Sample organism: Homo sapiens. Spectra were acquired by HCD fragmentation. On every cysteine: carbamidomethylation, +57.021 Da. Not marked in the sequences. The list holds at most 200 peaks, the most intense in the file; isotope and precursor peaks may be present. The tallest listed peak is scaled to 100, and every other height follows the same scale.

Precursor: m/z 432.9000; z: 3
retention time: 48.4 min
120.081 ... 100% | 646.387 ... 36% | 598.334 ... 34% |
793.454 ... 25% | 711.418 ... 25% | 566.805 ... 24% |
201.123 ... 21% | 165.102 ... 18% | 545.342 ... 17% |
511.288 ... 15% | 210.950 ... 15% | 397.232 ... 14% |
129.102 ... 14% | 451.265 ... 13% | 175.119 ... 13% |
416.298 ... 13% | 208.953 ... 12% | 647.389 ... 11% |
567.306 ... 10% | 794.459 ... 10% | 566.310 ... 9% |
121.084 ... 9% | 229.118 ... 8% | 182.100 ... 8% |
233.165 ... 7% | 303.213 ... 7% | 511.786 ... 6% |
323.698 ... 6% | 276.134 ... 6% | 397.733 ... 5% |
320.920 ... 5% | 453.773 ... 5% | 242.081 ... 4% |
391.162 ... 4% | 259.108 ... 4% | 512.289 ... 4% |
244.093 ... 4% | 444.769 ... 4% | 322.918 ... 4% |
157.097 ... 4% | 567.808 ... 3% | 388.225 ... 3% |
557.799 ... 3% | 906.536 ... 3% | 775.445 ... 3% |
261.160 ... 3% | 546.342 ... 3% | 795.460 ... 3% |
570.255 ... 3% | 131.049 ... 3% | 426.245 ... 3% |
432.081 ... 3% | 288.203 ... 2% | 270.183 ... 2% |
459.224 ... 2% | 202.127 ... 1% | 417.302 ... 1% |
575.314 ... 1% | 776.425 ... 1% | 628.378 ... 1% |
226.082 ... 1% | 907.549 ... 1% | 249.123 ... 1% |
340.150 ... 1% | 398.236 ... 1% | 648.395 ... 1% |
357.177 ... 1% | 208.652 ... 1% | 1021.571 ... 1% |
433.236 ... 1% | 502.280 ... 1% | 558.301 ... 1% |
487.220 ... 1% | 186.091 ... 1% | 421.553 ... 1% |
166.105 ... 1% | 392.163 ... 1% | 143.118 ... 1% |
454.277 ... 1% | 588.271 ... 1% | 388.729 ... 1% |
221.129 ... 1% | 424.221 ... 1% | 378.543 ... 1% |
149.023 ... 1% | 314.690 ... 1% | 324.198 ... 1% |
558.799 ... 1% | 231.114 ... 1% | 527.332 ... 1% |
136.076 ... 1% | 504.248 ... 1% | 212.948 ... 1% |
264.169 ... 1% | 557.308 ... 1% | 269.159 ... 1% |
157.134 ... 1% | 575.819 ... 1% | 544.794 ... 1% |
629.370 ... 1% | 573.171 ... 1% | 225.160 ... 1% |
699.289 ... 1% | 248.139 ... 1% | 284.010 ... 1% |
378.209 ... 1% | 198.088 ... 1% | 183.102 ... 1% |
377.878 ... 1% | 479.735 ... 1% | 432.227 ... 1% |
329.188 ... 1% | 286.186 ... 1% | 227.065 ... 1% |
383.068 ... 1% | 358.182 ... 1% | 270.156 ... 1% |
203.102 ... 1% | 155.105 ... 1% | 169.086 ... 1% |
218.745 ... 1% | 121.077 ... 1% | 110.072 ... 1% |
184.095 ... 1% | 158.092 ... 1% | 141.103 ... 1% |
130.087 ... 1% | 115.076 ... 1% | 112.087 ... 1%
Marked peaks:
y1: 175.119
y2: 303.213
y3: 416.298
y3(2+): 208.652
y4: 545.342
y5: 646.387
y5(2+): 323.698
y6: 793.454
y6(2+): 397.232
y7: 906.536
y7(2+): 453.773
y8: 1021.571
y8(2+): 511.288
y9(2+): 575.314
b2: 276.134
b3: 391.162
b4: 504.248
y1-NH3: 158.092
y2-NH3: 286.186
y4-H2O: 527.332
y4-H2O(2+): 264.169
y5-H2O: 628.378
y5-H2O(2+): 314.690
y6-H2O: 775.445
y6-NH3: 776.425
y6-H2O(2+): 388.225
y7-H2O(2+): 444.769
y8-H2O(2+): 502.280
y9-H2O(2+): 566.310
y9-NH3(2+): 566.805
b2-NH3: 259.108
b4-NH3: 487.220
a2: 248.139
DL-CO internal: 201.123
FT-CO internal: 221.129
DL internal: 229.118
FT-H2O internal: 231.114
LF-CO internal: 233.165
QD internal: 244.093
FT internal: 249.123
LF internal: 261.160
QDL internal: 357.177
imm(R-NH3): 112.087
imm(F): 120.081
imm(F) 13C: 121.084
DL-CO internal 13C: 202.127
y5(2+) 13C: 324.198
QDL internal 13C: 358.182
y6-H2O(2+) 13C: 388.729
b3 13C: 392.163
y6(2+) 13C: 397.733
y6(2+) 13C2: 398.236
y3 13C: 417.302
y7(2+) 13C: 454.277
y8(2+) 13C: 511.786
y8(2+) 13C2: 512.289
y4 13C: 546.342
y9-NH3(2+) 13C: 567.306
y9-NH3(2+) 13C2: 567.808
y9(2+) 13C: 575.819
y5 13C: 647.389
y5 13C2: 648.395
y6 13C: 794.459
y6 13C2: 795.460
Likeliest peptide: FQDLFTELKR
Certainty: strong
Elemental formula: C60H93N15O17; Mass error: -7.1 ppm; Explained intensity: 68%; Bond coverage: 9 of 9; From protein: Glypican-6 (GPC6, Q9Y625); Organism: Homo sapiens; Order not fixed by the main ion series: none